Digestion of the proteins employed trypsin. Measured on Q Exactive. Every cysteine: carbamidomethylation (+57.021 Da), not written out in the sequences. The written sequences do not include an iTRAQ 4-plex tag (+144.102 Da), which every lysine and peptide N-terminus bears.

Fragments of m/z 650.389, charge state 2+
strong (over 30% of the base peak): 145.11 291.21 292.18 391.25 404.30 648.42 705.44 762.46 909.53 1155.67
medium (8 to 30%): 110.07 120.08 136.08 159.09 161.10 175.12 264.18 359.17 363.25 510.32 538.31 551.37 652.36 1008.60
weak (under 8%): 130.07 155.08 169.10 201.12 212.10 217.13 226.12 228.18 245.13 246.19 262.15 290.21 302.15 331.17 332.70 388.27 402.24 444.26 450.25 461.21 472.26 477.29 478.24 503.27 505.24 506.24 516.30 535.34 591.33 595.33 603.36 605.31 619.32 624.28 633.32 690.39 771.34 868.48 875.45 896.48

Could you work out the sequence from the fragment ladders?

Taking the precursor at m/z 650.389 with its charge of 2+, we get a neutral mass of 1298.763 Da.

y ladder from the C-terminus, baseline water + proton = 19.018:
y1 291.21: +272.19 = K(+144.10)
y2 404.30: +113.09 = L/I
y3 551.37: +147.07 = F
y4 648.42: +97.05 = P
y5 705.44: +57.02 = G
y6 762.46: +57.02 = G
y7 909.53: +147.07 = F
y8 1008.60: +99.07 = V
From the final y ion to the full peptide (MH+): 291.17 = F with the terminal +144.10

b series, reading in from the N-terminus, initial value a proton (1.007):
b1 292.18: +291.17 = F with the terminal +144.10
b2 391.25: +99.07 = V
b3 538.31: +147.06 = F
b4 595.33: +57.02 = G
b5 652.36: +57.03 = G
b7 896.48: +244.12 = a gap that may be F + P, or L/I + M (this step gives no order)
Gap from the last b ion to MH+ - H2O: 385.28 = a gap that may be K(+144.10) + L/I (this step gives no order)

The match is the peptide FVFGGPFLK. Its calculated mass is 1298.763 Da. These steps cannot tell L from I.

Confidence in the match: firm
Ion assignments: 120.08: F immonium, 145.11: tag ion, 155.08: int(GP), 212.10: int(GGP), 217.13: int(PF-28), 245.13: int(PF), 264.18: a1, 291.21: y1, 292.18: b1, 302.15: int(GPF), 359.17: int(FGGP), 363.25: a2, 391.25: b2, 404.30: y2, 510.32: a3, 538.31: b3, 551.37: y3, 595.33: b4, 648.42: y4, 652.36: b5, 705.44: y5, 762.46: y6, 868.48: a7, 896.48: b7, 909.53: y7, 1008.60: y8